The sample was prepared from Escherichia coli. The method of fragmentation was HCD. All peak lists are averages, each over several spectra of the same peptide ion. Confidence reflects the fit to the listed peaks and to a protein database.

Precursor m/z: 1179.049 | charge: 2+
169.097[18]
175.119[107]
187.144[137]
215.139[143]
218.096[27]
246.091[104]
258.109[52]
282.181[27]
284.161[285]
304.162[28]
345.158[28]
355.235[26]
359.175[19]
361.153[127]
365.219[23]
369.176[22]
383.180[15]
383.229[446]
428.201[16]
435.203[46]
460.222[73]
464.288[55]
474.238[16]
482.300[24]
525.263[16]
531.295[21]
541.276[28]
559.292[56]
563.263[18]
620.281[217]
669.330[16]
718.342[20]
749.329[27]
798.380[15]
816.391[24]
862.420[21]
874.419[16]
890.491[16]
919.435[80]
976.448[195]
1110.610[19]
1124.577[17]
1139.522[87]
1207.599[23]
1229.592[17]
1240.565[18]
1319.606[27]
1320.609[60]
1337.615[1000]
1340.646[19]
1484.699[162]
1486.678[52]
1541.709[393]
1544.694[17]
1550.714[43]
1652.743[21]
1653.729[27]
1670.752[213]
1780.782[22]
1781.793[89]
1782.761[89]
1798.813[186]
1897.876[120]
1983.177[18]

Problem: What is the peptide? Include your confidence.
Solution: TLC[+43.0058]VVQEGFPTYGGLEGGAMER
Probability: 0.99
Also possible: none found

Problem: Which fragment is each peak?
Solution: 175.119 -> y1, 187.144 -> a2, 215.139 -> b2, 218.096 -> C[+43.0058]V-CO internal, 246.091 -> C[+43.0058]V internal, 258.109 -> QE internal, 304.162 -> y2, 345.158 -> C[+43.0058]VV internal, 359.175 -> LC[+43.0058]V internal, 361.153 -> b3, 435.203 -> y3, 460.222 -> b4, 531.295 -> a5, 541.276 -> b5-H2O, 559.292 -> b5, 563.263 -> y5, 620.281 -> y6, 749.329 -> y7, 798.380 -> b7-H2O, 816.391 -> b7, 862.420 -> y8, 919.435 -> y9, 976.448 -> y10, 1139.522 -> y11, 1240.565 -> y12, 1319.606 -> y13-H2O, 1320.609 -> y13-NH3, 1337.615 -> y13, 1484.699 -> y14, 1541.709 -> y15, 1652.743 -> y16-H2O, 1653.729 -> y16-NH3, 1670.752 -> y16, 1780.782 -> y17-H2O, 1781.793 -> y17-NH3, 1798.813 -> y17, 1897.876 -> y18

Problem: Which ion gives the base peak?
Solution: m/z 1337.615 represents y13, namely the last 13 residues (PTYGGLEGGAMER), charge 1+.

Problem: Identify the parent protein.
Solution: Tryptophanase (tnaA, P0A853), residues 296 to 317.

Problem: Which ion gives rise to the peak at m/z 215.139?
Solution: The ion b2 accounts for m/z 215.139: the first 2 residues (TL), charge 1+.